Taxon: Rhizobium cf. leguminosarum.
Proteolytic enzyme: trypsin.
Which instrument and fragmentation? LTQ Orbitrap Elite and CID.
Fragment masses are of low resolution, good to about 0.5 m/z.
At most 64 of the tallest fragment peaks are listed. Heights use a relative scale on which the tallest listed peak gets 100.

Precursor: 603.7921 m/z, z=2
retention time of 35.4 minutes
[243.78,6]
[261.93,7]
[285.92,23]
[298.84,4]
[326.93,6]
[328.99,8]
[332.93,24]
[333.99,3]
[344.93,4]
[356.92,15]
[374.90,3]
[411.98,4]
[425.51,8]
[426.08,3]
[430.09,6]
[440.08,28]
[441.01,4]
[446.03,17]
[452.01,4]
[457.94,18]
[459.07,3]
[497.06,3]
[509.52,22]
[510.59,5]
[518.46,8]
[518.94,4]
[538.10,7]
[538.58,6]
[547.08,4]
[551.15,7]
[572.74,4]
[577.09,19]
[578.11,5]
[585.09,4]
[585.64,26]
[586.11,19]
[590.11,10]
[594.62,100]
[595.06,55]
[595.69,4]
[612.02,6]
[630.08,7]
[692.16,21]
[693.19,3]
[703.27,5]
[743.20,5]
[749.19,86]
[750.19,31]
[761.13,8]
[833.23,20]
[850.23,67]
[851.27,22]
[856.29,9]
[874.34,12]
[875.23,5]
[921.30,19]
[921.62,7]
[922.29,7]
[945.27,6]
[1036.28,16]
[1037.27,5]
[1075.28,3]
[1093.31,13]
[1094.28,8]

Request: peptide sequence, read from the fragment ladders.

Charge 2+ and m/z 603.7921 put the neutral mass of the precursor at 1205.570 Da.

y ladder, starting at 19.018 for water plus a proton, read from the C-terminus:
y2 261.93: +242.91 = a gap, perhaps D + K/Q, or E + N, or G + W, or R + S
y3 332.93: +71.00 = A
y4 446.03: +113.10 = L/I
y5 577.09: +131.06 = M
y6 692.16: +115.07 = D
y7 749.19: +57.03 = G
y8 850.23: +101.04 = T
y9 921.30: +71.07 = A
y10 1036.28: +114.98 = D
y11 1093.31: +57.03 = G
Delta (MH+ - last y): 113.27 = L/I

Here is the b series, read from the N-terminus and starting from a proton (1.007):
b(n) 285.92: +284.91 = a gap, perhaps E + R, or V + W
b(n) 356.92: +71.00 = A
b(n) 457.94: +101.02 = T
b(n) 630.08: +172.14 = a gap, perhaps A + T, or D + G
b(n) 761.13: +131.05 = M
b(n) 874.34: +113.21 = L/I
b(n) 945.27: +70.93 = A
What remains between the final b ion and the whole peptide (MH+, less water)? 243.30 = a gap, perhaps D + K/Q, or E + N, or G + W, or R + S

The steps fix LGDATGDMLA<242.91>, where a mass stands for residues that they leave open. Mass does not tell L from I, so L stands for either.

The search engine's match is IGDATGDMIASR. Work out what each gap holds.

SR accounts for the 242.91 gap (calc. 243.133).
The whole peptide comes to 1205.571 Da, against 1205.570 measured.

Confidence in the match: 99%
What each peak is: y2 261.93; y3 332.93; y4 446.03; y5 577.09; y6 692.16; y7 749.19; y8 850.23; y8++ 425.51; y9 921.30; y10 1036.28; y10++ 518.46; y11 1093.31; y11++ 547.08; b3 285.92; b4 356.92; b5 457.94; b7 630.08; b8 761.13; b9 874.34; b10 945.27; y8-NH3 833.23; y10-H2O++ 509.52; y11-H2O 1075.28; b5-H2O 440.08; b6-H2O 497.06; b7-H2O 612.02; b8-H2O 743.20; b9-H2O 856.29; a4 328.99; a5 430.09; precursor-H2O++ 594.62; b5 13C 459.07; y5 13C 578.11; y6 13C 693.19; y7 13C 750.19; y8 13C 851.27; b9 13C 875.23; y10 13C 1037.27; y11 13C 1094.28